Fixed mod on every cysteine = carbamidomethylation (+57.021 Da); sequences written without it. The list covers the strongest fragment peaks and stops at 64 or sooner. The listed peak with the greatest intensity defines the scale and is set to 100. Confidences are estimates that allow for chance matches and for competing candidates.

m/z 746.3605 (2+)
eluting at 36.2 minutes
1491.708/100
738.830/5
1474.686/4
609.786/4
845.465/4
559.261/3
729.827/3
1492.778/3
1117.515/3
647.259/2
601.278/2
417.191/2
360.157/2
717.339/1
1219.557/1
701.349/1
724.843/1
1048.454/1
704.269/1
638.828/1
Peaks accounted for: 845.465 -> y8; 647.259 -> b5; 704.269 -> b6 +G; 417.191 -> y3-NH3; 1491.708 -> precursor
Matches:
1. RCNTDGLLGAVCR, possible, 60%
2. something else, possible, 40%

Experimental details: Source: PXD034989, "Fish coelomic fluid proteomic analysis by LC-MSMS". The proteins were cleaved with trypsin. These spectra were measured on timsTOF Pro.